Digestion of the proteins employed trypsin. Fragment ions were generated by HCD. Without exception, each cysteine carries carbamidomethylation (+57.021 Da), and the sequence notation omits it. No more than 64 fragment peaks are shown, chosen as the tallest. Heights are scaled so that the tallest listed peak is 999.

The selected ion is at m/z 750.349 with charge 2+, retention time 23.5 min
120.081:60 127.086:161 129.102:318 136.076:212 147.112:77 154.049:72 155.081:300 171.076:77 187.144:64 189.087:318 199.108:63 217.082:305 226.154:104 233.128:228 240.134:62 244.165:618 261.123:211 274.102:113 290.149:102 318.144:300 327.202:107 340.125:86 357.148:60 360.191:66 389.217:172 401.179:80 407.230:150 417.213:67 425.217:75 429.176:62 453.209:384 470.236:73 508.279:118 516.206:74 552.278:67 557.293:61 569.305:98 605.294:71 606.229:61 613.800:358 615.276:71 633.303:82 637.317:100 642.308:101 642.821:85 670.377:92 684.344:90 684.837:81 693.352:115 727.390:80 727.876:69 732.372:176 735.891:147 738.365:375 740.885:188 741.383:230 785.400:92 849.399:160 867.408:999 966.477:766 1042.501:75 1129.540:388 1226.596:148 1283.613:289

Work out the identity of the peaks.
{"147.112": "y1+ +K", "244.165": "y2+ +P", "407.230": "y3+ +Y", "508.279": "y4+ +T", "637.317": "y5+ +E", "738.365": "y6+ +T", "867.408": "y7+ +E", "966.477": "y8+ +V", "1129.540": "y9+ +Y", "1226.596": "y10+ +P", "613.800": "y10++", "1283.613": "y11+ +G", "642.308": "y11++", "217.082": "b2+ +SE", "274.102": "b3+ +G", "129.102": "y1-H2O+", "226.154": "y2-H2O+", "389.217": "y3-H2O+", "849.399": "y7-H2O+", "633.303": "y11-H2O++", "516.206": "b5-H2O+", "615.276": "b6-H2O+", "189.087": "a2+", "127.086": "internal GP-CO", "155.081": "internal GP", "233.128": "internal PY-CO", "261.123": "internal PY", "318.144": "internal GPY", "360.191": "internal PYV", "417.213": "internal GPYV", "136.076": "Imm-Y"}

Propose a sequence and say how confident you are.
- SEGPYVETETYPK - 0.99

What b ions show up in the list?
b2 and b3.

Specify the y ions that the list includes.
y1, y2, y3, y4, y5, y6, y7, y8, y9, y10 and y11.

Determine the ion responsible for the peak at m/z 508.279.
The peak at m/z 508.279 is assigned to y4+, which represents the last 4 residues (TYPK), charge 1+.